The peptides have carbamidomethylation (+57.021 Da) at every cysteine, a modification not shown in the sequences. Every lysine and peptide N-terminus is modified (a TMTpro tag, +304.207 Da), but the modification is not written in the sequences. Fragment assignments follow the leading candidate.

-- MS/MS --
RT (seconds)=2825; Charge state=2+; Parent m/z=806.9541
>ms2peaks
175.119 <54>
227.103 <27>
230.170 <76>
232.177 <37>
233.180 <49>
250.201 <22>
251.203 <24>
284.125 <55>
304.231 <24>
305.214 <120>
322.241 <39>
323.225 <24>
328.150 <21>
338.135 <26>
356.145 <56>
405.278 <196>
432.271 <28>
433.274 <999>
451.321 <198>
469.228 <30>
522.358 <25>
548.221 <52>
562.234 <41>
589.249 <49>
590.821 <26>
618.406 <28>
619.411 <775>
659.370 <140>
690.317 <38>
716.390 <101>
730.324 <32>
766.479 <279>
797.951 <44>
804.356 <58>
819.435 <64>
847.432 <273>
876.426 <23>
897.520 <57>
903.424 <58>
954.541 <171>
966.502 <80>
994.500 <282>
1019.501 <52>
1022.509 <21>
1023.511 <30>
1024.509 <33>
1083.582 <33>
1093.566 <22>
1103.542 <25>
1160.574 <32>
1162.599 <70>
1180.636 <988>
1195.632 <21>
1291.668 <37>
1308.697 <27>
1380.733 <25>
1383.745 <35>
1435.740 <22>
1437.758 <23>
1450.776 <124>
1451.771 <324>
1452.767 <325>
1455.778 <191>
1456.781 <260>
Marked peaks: 227.103 is internal PE, 284.125 is internal PEG, 305.214 is whole tag, 405.278 is a1, 433.274 is b1, 451.321 is y1, 522.358 is y2, 562.234 is internal PEGMF, 590.821 is y8(2+), 619.411 is y3, 659.370 is b3, 716.390 is b4, 766.479 is y4, 797.951 is parent-H2O(2+), 819.435 is a5, 847.432 is b5, 897.520 is y5, 954.541 is y6, 966.502 is a6, 994.500 is b6, 1083.582 is y7, 1162.599 is b8, 1180.636 is y8
First choice: QPEGMFPAK - confident
Modified residues: only the fixed ones
Calculated monoisotopic mass: 1611.8940 Da
Explained intensity: 67%
Bonds covered: 8 of 8
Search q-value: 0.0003

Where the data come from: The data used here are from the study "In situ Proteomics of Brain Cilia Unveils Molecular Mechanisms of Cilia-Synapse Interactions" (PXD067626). Material from Mus musculus was analysed. Experimental condition: extract: streptavidin-enriched biotinylated proteins; fraction: fraction 7. The digesting enzyme was trypsin. Fragmentation | HCD.